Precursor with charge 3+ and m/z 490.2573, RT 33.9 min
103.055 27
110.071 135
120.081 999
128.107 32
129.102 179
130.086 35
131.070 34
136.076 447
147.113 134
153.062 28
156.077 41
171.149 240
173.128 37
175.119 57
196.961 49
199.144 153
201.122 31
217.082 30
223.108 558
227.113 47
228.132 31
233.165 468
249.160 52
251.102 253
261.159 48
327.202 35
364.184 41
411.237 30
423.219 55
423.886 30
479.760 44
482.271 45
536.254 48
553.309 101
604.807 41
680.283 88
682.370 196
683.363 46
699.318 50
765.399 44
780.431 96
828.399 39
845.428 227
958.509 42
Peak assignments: 110.071 = imm. H; 120.081 = imm. F; 129.102 = y_1-18; 130.086 = y_1-17; 136.076 = imm. Y; 147.113 = y_1; 173.128 = internal IS-28; 201.122 = internal IS; 223.108 = internal SY-28; 228.132 = internal NI; 233.165 = a_2; 251.102 = internal SY; 261.159 = b_2; 364.184 = internal ISY; 423.219 = y_7^2; 479.760 = y_8^2; 604.807 = y_10^2; 682.370 = y_6; 828.399 = y_7-17; 845.428 = y_7; 958.509 = y_8
Potential peptides:
- FISYLYGNHNIK: 0.90
Elemental formula: C70H101N17O18 | Error: -0.7 ppm | Cleavages seen: 5 of 11 | Neutral mass: 1467.750 Da | Order not shown by the fragments: F1-I2, S3-Y4, G7-I11

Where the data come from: The material is from Saccharomyces cerevisiae. The study tests whether N-terminal acetyltransferases NatA, NatB and NatC bind translating ribosomes that make specific sets of proteins, especially mitochondrial precursors for NatC. Protein A-tagged catalytic subunits (Ard1p, Nat3p, Mak3p) were immunoprecipitated by selective translating ribosome affinity purification, with an untagged strain as control. Co-purified proteins were identified by label-free LC-MS/MS in two independent experiments. Sample details: strain: BY4741; material: cells; genotype: ARD1-protein A tagged; treatment: bait Ard1p (NatA); extract: IgG affinity purification of translating ribosomes (sel-TRAP). The proteins had been digested by trypsin. Which instrument and fragmentation? Q Exactive and HCD.